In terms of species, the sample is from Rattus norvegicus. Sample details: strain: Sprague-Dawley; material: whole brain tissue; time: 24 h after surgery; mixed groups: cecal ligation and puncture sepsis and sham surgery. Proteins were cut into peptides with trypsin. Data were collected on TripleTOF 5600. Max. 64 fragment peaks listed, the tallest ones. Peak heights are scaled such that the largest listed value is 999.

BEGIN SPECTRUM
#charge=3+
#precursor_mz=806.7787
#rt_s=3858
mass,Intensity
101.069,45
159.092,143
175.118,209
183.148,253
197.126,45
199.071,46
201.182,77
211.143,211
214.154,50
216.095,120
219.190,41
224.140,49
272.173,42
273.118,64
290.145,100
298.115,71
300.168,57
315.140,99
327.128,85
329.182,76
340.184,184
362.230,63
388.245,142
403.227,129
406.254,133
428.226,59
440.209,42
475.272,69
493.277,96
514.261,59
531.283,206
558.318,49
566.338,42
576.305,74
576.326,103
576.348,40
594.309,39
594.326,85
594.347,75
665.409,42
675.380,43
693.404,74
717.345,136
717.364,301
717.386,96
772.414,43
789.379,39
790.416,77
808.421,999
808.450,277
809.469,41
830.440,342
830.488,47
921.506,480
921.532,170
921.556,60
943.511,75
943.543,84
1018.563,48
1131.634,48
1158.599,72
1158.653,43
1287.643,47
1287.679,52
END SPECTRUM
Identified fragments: 101.069 -> imm. Q, 159.092 -> imm. W, 175.118 -> y_1, 183.148 -> int. LP-28, 211.143 -> int. LP, 216.095 -> int. SQ, 272.173 -> int. LW-28, 273.118 -> y_2-17, 290.145 -> y_2, 300.168 -> int. LW, 329.182 -> int. SQL, 340.184 -> int. PIE, 403.227 -> y_3, 406.254 -> b_1, 428.226 -> int. LWQ, 475.272 -> b_2-18, 514.261 -> y_4-17, 531.283 -> y_4, 566.338 -> a_3, 576.326 -> b_3-18, 594.347 -> b_3, 665.409 -> a_4, 693.404 -> b_4, 717.364 -> y_5, 790.416 -> b_5-18, 808.421 -> b_5, 830.440 -> y_6, 921.532 -> b_6, 943.543 -> y_7, 1018.563 -> b_7, 1131.634 -> b_8, 1158.599 -> y_9, 1287.679 -> y_10
Sequence: [iTRAQ8plex]-TSTVDLPIESQLLWQLDR
Certainty: very high
Next best: none found
Formula: C101[13C]7H176N27[15N]O34
Error: +1.4 ppm
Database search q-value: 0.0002
Organism: Rattus norvegicus
Measured neutral mass: 2417.314 Da